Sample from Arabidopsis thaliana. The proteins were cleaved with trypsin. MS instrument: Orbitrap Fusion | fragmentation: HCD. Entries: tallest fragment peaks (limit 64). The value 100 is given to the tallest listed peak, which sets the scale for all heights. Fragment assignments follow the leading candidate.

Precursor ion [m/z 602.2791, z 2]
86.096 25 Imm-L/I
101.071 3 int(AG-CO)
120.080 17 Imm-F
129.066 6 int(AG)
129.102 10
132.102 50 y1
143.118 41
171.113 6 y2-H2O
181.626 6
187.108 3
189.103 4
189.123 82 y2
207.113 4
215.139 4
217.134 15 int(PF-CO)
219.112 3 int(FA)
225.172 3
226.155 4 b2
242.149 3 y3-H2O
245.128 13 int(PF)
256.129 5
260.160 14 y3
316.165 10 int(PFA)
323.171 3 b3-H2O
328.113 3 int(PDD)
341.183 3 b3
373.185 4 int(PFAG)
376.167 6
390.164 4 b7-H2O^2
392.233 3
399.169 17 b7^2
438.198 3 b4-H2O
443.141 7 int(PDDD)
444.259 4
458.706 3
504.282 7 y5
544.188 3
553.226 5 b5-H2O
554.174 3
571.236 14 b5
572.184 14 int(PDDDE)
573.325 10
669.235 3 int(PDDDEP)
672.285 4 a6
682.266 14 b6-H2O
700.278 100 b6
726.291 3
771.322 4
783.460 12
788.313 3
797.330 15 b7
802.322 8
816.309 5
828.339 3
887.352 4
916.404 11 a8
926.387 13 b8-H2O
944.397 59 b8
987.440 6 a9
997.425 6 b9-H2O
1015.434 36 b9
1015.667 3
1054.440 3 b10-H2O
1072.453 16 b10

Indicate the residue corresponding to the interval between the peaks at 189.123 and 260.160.
The gap comes to 71.037. The residue that fits is alanine (A), residue mass 71.037.

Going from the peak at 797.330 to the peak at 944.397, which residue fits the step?
Here the gap is 147.067, a match for phenylalanine (F) with its residue mass of 147.068.

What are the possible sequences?
KPDDDEPFAGL, probability 0.99

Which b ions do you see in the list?
b2, b3, b5, b6, b7, b8, b9 and b10.

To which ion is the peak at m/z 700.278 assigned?
The m/z 700.278 peak is b6, meaning the first 6 residues (KPDDDE), charge 1+.

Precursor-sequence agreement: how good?
The calculated m/z equals 602.2800; accordingly, the error equals -1.6 ppm.

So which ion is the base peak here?
The ion observed at m/z 700.278 is b6. It represents the first 6 residues (KPDDDE), charge 1+.